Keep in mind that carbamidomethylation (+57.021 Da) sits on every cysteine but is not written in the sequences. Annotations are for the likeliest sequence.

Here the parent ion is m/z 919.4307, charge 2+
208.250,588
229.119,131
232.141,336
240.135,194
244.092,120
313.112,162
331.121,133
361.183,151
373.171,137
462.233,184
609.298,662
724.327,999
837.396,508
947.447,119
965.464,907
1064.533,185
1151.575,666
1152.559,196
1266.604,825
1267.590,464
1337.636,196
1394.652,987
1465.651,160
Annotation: 724.327 -> y6 | 1394.652 -> y13 | 965.464 -> y8 | 1266.604 -> y11 | 1151.575 -> y10 | 609.298 -> y5 | 837.396 -> y7 | 232.141 -> y2 | 1337.636 -> y12 | 240.135 -> b3-H2O | 1064.533 -> y9 | 462.233 -> y4 | 361.183 -> y3 | 373.171 -> b4 | 229.119 -> internal LD | 244.092 -> internal DAG | 947.447 -> y8-H2O
Suggested sequence: GSLDAGADSVQIDFTEGR
Reliability: 0.99
Error: -1.2 ppm; Bond coverage: 13 of 17; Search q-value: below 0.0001; Protein match: 5-methyltetrahydropteroyltriglutamate-homocysteine S-methyltransferase (RAM_26780, A0A9R0P042); Location: 165-182

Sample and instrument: Sample source (organism): Amycolatopsis mediterranei S699. Cleavage enzyme: trypsin. The instrument used was Q Exactive.